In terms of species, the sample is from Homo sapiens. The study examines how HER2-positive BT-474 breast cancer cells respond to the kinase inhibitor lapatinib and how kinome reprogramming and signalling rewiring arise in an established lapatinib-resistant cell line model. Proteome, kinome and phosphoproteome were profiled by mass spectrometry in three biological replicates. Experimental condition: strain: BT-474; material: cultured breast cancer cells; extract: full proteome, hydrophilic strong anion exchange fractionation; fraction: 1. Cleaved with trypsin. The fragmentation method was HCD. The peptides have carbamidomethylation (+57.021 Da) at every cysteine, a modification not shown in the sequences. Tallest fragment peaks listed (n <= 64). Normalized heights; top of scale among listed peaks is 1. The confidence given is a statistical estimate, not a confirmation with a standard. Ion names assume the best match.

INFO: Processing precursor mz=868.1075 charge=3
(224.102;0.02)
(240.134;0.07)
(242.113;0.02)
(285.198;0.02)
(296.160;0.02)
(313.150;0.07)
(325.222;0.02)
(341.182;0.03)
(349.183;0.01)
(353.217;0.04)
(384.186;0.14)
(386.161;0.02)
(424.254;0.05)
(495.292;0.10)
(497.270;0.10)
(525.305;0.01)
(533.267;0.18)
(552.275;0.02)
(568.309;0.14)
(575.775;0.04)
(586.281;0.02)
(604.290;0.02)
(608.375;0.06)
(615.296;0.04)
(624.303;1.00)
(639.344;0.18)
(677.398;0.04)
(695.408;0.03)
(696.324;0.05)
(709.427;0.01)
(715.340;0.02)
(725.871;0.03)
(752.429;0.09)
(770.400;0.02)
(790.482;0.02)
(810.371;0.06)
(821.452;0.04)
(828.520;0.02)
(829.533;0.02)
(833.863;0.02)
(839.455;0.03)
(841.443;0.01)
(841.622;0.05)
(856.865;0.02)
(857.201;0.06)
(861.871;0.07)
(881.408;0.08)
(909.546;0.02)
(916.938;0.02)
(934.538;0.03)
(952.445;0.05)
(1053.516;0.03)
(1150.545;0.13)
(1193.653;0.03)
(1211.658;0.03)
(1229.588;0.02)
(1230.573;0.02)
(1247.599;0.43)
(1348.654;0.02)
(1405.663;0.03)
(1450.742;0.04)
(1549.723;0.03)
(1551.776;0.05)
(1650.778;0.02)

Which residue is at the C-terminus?
Arginine, written R.

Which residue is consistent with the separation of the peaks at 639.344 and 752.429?
The gap is 113.085, which matches leucine or isoleucine (L/I), residue mass 113.084.

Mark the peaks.
349.18 y3 +SSR | 533.27 y5 +PS | 696.32 y6 +Y | 810.37 y7 +N | 881.41 y8 +A | 952.45 y9 +A | 1150.55 y11 +PT | 575.78 y11^2+ | 1247.60 y12 +P | 624.30 y12^2+ | 1348.65 y13 +T | 1405.66 y14 +G | 1549.72 y16 +GS | 1650.78 y17 +T | 242.11 b2 +(carb)-TP | 313.15 b3 +A | 384.19 b4 +A | 497.27 b5 +L | 568.31 b6 +A | 639.34 b7 +A | 752.43 b8 +L | 839.46 b9 +S | 1229.59 y12-H2O | 1230.57 y12-NH3 | 615.30 y12-H2O^2+ | 916.94 y19-H2O^2+ | 224.10 b2-H2O | 821.45 b9-H2O | 934.54 b10-H2O | 240.13 PAA internal | 296.16 TPP internal | 341.18 PTAA internal | 353.22 PAAL internal | 424.25 PAALA internal | 495.29 PAALAA internal | 552.28 PPTAAN internal

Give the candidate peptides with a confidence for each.
(carb)-TPAALAALSLTGSGTPPTAANYPSSSR
Confidence in the match: confident, 99%